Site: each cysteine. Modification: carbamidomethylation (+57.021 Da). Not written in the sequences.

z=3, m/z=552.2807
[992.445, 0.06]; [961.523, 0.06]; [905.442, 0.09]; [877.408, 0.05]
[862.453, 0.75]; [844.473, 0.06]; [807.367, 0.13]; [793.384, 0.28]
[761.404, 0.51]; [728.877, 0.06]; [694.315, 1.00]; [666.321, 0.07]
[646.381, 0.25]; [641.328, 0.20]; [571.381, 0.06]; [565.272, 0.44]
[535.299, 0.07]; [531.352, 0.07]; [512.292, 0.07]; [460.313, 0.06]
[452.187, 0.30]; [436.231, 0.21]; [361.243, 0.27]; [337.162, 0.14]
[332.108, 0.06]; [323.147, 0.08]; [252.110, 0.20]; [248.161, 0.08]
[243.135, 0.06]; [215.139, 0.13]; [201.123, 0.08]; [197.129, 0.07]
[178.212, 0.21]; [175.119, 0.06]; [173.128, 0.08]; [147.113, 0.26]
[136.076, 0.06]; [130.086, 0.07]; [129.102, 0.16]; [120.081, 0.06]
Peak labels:
y1-H2O: 129.102
y1-NH3: 130.086
y1: 147.113
int. VT-CO: 173.128
int. TL-H2O: 197.129
int. VT: 201.123
int. TL: 215.139
int. EL: 243.135
b2: 252.110
b3: 323.147
int. TDD: 332.108
y3: 361.243
b4: 452.187
y4: 460.313
y5: 531.352
b5: 565.272
y6: 646.381
a6: 666.321
b6: 694.315
y7: 761.404
b7: 793.384
y8: 862.453
b8-NH3: 877.408
y9: 961.523
b9-NH3: 992.445
Rank 1: NHAELEVTDDAVTLK
Confidence: almost certain, 99%
Modified residues: none; Molecular formula: C70H115N19O27; Precursor mass error: -0.4 ppm; Intensity explained: 78%; Cleavages seen: 12 of 14; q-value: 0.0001; Precursor neutral mass: 1653.820 Da

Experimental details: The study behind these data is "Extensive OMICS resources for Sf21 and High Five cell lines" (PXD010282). Species listed for the study: Spodoptera frugiperda and Trichoplusia ni. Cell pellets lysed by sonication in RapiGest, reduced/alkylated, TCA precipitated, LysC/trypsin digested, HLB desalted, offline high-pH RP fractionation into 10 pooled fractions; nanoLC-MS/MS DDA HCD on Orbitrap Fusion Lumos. Cleaved with trypsin. Multiply charged fragments may be listed at their singly charged m/z, since the data were charge-deconvoluted.